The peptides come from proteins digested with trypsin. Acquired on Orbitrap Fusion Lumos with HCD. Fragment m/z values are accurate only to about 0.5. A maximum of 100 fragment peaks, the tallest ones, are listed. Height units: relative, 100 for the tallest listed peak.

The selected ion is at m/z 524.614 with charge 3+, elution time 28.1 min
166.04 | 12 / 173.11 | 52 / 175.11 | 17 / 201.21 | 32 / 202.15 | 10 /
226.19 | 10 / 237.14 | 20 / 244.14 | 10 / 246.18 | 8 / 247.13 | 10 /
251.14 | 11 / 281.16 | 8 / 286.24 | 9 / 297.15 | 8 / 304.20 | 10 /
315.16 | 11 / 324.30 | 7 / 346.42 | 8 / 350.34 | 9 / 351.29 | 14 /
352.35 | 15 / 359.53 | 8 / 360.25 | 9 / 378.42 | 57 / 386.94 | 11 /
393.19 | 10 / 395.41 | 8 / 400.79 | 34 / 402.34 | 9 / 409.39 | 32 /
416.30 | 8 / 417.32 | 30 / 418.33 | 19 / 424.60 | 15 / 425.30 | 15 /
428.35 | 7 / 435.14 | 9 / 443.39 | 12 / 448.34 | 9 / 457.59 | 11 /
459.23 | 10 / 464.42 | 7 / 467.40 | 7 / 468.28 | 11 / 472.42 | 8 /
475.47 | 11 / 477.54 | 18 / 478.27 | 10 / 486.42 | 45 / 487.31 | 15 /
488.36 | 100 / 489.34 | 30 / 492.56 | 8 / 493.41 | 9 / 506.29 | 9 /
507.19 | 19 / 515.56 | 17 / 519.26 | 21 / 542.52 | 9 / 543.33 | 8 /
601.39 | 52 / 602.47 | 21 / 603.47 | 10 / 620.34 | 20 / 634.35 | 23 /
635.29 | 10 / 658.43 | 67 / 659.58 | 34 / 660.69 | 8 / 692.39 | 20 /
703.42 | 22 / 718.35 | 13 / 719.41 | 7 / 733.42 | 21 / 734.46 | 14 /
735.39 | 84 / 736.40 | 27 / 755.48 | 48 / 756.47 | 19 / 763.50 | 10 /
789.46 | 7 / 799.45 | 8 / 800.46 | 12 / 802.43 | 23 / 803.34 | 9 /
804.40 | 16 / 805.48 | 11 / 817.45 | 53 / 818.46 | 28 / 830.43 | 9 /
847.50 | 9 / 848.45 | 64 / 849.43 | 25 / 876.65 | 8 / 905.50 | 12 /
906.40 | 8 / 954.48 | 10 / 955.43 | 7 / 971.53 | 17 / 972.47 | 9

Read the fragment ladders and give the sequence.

Converting the precursor at m/z 524.614 (3+) to neutral mass gives 1570.820 Da.

Here is the y series, read from the C-terminus and starting from water plus a proton (19.018):
y1 175.11: +156.09 = R
y2 304.20: +129.09 = E
y3 417.32: +113.12 = L/I
y4 488.36: +71.04 = A
y5 601.39: +113.03 = L/I
y6 658.43: +57.04 = G
y7 755.48: +97.05 = P
From: last y ion; to: whole peptide (MH+); difference: 816.35 = a gap, left open

From a start of one proton (1.007), the b ions read from the N-terminal end:
b2 237.14: +236.13 = a gap (could be H + V, in either order)
b3 350.34: +113.20 = L/I
b ion 703.42: +353.08 = a gap, left open
b ion 817.45: +114.03 = N
b ion 971.53: +154.08 = a gap (could be G + P, in either order)

That gives {236.13}L{353.08}NPGLALER; these steps do not settle the rest. Any L could be I.

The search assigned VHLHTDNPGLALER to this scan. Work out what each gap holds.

236.13 = VH (calculated 236.127)
353.08 = HTD (calculated 353.134)
The whole peptide comes to 1570.822 Da, against 1570.820 measured.

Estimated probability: 0.99
Ions assigned:
y1: 175.11
b2: 237.14
y2-H2O: 286.24
y2: 304.20
b3: 350.34
b6 2+: 352.35
y7 2+: 378.42
b7 2+: 409.39
y3: 417.32
b9 2+: 486.42
y4: 488.36
y4 isotope: 489.34
y5: 601.39
y5 isotope: 602.47
y6: 658.43
y6 isotope: 659.58
b6: 703.42
y7: 755.48
y7 isotope: 756.47
b7-H2O: 799.45
b7: 817.45
b7 isotope: 818.46
b9: 971.53
b9 isotope: 972.47